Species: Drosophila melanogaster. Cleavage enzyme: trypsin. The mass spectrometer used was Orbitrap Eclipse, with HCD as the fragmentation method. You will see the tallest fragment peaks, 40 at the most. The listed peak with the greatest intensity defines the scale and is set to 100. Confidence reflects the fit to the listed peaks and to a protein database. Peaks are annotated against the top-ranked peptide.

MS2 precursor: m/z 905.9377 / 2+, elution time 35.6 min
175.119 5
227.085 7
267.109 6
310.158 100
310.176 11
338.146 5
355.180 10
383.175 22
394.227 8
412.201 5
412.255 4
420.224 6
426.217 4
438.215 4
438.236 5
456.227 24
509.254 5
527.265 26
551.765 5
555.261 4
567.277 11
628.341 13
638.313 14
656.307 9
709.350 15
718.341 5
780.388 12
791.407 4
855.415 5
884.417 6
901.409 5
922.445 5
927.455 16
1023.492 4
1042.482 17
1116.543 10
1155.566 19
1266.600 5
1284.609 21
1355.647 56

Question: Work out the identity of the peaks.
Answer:
310.176 → y2 +YK
438.236 → y3 +Q
567.277 → y4 +E
638.313 → y5 +A
709.350 → y6 +A
780.388 → y7 +A
927.455 → y8 +F
1042.482 → y9 +D
1155.566 → y10 +L
1284.609 → y11 +E
1355.647 → y12 +A
855.415 → y13++ +K[Biotin]
456.227 → b2 +TK[Biotin]
527.265 → b3 +A
656.307 → b4 +E
884.417 → b6 +LD
551.765 → b8++ +FA
420.224 → y3-H2O
1266.600 → y11-H2O
438.215 → b2-H2O
509.254 → b3-H2O
426.217 → int K[Biotin]A
555.261 → int K[Biotin]AE

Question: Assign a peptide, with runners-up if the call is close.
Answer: TK[Biotin]AELDFAAAEQYK - very likely, 90%

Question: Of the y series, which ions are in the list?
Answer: y2, y3, y4, y5, y6, y7, y8, y9, y10, y11, y12 and y13.

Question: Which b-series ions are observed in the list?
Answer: b2, b3, b4, b6 and b8.

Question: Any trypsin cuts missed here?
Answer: Count: 0.

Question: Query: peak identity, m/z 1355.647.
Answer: Identity of m/z 1355.647: y12 - the last 12 residues (AELDFAAAEQYK), charge 1+.